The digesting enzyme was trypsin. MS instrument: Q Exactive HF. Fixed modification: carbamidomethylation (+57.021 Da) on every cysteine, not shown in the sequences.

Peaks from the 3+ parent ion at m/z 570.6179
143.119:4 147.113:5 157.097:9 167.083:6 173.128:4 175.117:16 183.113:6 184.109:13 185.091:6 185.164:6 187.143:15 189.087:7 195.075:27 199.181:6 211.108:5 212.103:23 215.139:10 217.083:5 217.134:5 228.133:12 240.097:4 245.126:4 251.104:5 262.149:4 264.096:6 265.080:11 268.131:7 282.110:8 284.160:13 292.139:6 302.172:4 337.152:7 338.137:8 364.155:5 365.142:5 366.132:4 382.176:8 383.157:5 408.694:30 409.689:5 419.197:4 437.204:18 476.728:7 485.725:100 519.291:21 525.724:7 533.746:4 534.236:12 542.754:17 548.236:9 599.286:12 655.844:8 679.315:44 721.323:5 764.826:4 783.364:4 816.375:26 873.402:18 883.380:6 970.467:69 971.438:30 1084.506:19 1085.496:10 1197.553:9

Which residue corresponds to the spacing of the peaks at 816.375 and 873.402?
A residue mass of 57.021, that of glycine (G), matches the observed gap of 57.027.

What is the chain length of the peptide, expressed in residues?
It contains 16 residues.

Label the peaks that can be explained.
175.117 → y1+
262.149 → y2+
519.291 → y5+
679.315 → y6+
816.375 → y7+
408.694 → y7++
873.402 → y8+
437.204 → y8++
970.467 → y9+
485.725 → y9++
1084.506 → y10+
542.754 → y10++
599.286 → y11++
655.844 → y12++
212.103 → b2+
245.126 → y2-NH3+
476.728 → y9-H2O++
533.746 → y10-H2O++
534.236 → y10-NH3++
195.075 → b2-NH3+
282.110 → b3-NH3+
382.176 → b4-H2O+
383.157 → b4-NH3+
184.109 → a2+
157.097 → int(PS-CO)
167.083 → int(PS-H2O)
185.091 → int(PS)
187.143 → int(TI-CO)
189.087 → int(ST)
215.139 → int(TI)
228.133 → int(LN)
284.160 → int(STI-H2O)
292.139 → int(PGH)
302.172 → int(STI)

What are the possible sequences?
NPSTILNPGHCGSLSR 0.99

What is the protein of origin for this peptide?
Regenerating islet-derived protein 3-gamma (REG3G, Q6UW15), residues 136 to 151.

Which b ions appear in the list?
b2.

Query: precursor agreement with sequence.
m/z calculated: 570.6178. Resulting error: +0.2 ppm.